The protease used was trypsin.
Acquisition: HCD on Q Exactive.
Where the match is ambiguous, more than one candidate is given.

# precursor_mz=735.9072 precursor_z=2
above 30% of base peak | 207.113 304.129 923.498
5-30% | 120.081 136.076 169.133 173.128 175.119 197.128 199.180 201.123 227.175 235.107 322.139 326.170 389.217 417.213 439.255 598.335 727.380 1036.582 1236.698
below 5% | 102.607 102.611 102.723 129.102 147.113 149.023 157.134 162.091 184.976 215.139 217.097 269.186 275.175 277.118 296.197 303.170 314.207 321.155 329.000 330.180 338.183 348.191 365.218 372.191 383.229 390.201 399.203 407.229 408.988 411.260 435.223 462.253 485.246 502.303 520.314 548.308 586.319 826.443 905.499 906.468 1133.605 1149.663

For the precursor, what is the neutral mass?
That works out to 1469.800 Da: (m/z − 1.00728) × 2.

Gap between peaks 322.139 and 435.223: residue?
The residue mass of leucine or isoleucine (L/I) is 113.084, which matches the gap of 113.084.

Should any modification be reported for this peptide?
No, none to report.

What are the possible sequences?
SFSLLPVEIFYR (firm, 99%)

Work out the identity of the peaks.
m/z 923.498: y7
m/z 304.129: b3-H2O
m/z 207.113: a2
m/z 235.107: b2
m/z 322.139: b3
m/z 417.213: b4-H2O
m/z 120.081: imm(F)
m/z 1036.582: y8
m/z 201.123: SL internal
m/z 175.119: y1
m/z 326.170: PVE internal
m/z 227.175: LL internal
m/z 173.128: SL-CO internal
m/z 598.335: y4
m/z 1236.698: y10
m/z 169.133: PV-CO internal
m/z 199.180: LL-CO internal
m/z 136.076: imm(Y)
m/z 439.255: LPVE internal
m/z 197.128: PV internal
m/z 727.380: y5
m/z 435.223: b4
m/z 1149.663: y9
m/z 330.180: FSL-H2O internal
m/z 462.253: y7++
m/z 826.443: y6
m/z 390.201: EIF internal
m/z 485.246: y3
m/z 372.191: EIF-H2O internal
m/z 407.229: a4
m/z 348.191: FSL internal
m/z 338.183: y2
m/z 906.468: y7-NH3
m/z 217.097: b2-H2O
m/z 296.197: SLL-H2O internal
m/z 314.207: SLL internal
m/z 586.319: PVEIF internal
m/z 321.155: y2-NH3
m/z 520.314: a5
m/z 411.260: SLLP internal
m/z 548.308: b5

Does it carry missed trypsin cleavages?
None present.

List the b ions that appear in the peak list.
b2, b3, b4 and b5.

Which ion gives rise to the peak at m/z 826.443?
The peak at m/z 826.443 comes from y6, that is, the last 6 residues (VEIFYR), charge 1+.

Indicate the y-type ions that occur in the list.
y1, y2, y3, y4, y5, y6, y7, y8, y9 and y10.